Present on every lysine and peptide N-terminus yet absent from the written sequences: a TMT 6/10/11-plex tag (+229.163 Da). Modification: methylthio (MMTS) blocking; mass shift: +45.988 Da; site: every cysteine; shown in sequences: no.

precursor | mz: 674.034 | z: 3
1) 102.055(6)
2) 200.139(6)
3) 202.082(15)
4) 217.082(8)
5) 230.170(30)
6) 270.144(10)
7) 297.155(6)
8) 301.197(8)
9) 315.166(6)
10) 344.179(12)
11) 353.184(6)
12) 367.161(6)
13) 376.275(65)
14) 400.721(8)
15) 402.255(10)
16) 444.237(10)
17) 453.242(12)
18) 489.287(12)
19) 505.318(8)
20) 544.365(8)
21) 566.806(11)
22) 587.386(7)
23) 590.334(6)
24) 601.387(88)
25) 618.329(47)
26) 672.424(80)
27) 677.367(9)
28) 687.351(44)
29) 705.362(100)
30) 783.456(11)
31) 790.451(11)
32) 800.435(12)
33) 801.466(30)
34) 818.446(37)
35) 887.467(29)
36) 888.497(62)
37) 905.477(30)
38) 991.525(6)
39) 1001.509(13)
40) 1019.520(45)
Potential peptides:
* TASESISNLSEAGS(-h2o)VK | 85%
Modifications: dehydration on S14
Elemental formula: C80[13C]8H148N20[15N]2O31
Monoisotopic mass: 2019.0890 Da
Matched intensity: 90%
Cleavages seen: 13 of 15
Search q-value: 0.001
Protein: CAP-Gly domain-containing linker protein 1 (Clip1, Q922J3)
Observed mass: 2019.080 Da
Peak annotations: 376.275 y1, 544.365 y3, 601.387 y4, 301.197 y4++, 672.424 y5, 801.466 y6, 888.497 y7, 402.255 b2, 489.287 b3, 618.329 b4, 705.362 b5, 818.446 b6, 905.477 b7, 1019.520 b8, 783.456 y6-H2O, 687.351 b5-H2O, 800.435 b6-H2O, 887.467 b7-H2O, 1001.509 b8-H2O, 590.334 a4, 677.367 a5, 790.451 a6, 991.525 a8, 202.082 int SN, 217.082 int SE, 297.155 int AGS(-h2o)V, 315.166 int ISN, 102.055 immonium E, 230.170 intact tag

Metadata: The sample was prepared from Mus musculus. The sample: strain: C57BL/6J; material: quadriceps muscle; extract: TiO2 phosphopeptide enrichment (acetyl-lysine flow-through); sex: female; mixed groups: young, aged, aged + Corylin, pooled reference. Proteins were proteolysed with trypsin. The peptides were measured on Orbitrap Fusion Lumos.